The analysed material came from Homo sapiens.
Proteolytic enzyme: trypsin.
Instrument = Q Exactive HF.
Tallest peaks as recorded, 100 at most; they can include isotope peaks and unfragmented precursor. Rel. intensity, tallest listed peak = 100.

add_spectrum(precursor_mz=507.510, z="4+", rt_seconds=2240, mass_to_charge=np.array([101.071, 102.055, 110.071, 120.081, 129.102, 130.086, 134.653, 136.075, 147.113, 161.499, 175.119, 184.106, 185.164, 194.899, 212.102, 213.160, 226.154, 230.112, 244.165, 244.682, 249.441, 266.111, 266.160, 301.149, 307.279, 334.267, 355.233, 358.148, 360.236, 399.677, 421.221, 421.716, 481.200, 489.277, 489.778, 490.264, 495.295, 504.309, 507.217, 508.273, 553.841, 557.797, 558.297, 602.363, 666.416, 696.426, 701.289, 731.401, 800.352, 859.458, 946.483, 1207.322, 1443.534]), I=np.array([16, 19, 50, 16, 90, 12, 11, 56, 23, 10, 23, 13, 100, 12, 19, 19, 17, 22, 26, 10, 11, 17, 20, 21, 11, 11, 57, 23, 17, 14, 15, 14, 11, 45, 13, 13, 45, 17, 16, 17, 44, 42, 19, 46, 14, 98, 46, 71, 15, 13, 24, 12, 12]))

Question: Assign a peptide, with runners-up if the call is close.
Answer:
1. IVYGHLDDPASQEIERGK, 99%

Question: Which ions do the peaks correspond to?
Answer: 147.113 -> y1+; 360.236 -> y3+; 489.277 -> y4+; 602.363 -> y5+; 731.401 -> y6+; 859.458 -> y7+; 557.797 -> y10++; 213.160 -> b2+; 129.102 -> y1-H2O+; 130.086 -> y1-NH3+; 185.164 -> a2+; 101.071 -> imm. Q; 102.055 -> imm. E; 110.071 -> imm. H; 136.075 -> imm. Y; 558.297 -> y10++ isotope

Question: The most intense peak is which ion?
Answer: m/z 185.164 = a2+; the first 2 residues (IV), charge 1+, minus CO.

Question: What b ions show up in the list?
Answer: b2.